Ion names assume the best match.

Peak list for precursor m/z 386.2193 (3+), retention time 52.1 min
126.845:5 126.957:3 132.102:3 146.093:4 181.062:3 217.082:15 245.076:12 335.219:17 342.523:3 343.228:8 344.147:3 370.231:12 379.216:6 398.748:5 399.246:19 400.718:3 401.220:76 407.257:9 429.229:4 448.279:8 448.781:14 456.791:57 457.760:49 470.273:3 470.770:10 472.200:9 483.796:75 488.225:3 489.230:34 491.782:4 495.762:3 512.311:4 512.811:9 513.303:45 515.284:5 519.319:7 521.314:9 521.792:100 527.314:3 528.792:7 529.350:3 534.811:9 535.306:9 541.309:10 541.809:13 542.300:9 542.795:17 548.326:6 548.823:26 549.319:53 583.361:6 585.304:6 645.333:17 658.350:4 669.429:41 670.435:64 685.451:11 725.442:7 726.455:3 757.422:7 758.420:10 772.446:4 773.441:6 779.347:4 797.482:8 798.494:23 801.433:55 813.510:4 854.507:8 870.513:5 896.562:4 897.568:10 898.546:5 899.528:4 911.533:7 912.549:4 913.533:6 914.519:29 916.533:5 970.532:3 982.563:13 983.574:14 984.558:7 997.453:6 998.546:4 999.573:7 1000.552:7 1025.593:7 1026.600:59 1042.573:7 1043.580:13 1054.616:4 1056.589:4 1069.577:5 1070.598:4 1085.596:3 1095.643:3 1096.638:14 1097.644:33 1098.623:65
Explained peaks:
mz,ion
132.102,y1
529.350,y4
685.451,y5
343.228,y5(2+)
813.510,y6
407.257,y6(2+)
456.791,y7(2+)
521.314,y8(2+)
669.429,z5
335.219,z5(2+)
797.482,z6
399.246,z6(2+)
896.562,z7
448.781,z7(2+)
1025.593,z8
513.303,z8(2+)
245.076,b2
344.147,b3
472.200,b4
489.230,c4
645.333,c5
801.433,c6
401.220,c6(2+)
914.519,c7
457.760,c7(2+)
1042.573,c8
521.792,c8(2+)
512.311,y4-NH3
398.748,y6-NH3(2+)
448.279,y7-NH3(2+)
670.435,z5+H
798.494,z6+H
897.568,z7+H
1026.600,z8+H
488.225,c4-H
217.082,a2
Sequence: DEVQRRLQL
Posterior probability: 0.99
Could also be: none
PTMs: none | Elemental formula: C48H85N17O16 | Error: +0.0 ppm | Intensity explained: 57% | Backbone bonds with an ion: 8 of 8 | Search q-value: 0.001 | From protein: Phenylalanine--tRNA ligase alpha subunit (FARSA, Q9Y285) | Protein positions: 134-142 | Protein's organism: Homo sapiens | Stretches of unproven order: none

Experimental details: The sample material stems from Homo sapiens. Sample conditions: clinical group: acute myeloid leukemia; extract: HLA-bound peptides (immunoprecipitation). Note that the peptides were measured with no protease digestion. Note that fragmentation was by EThcD.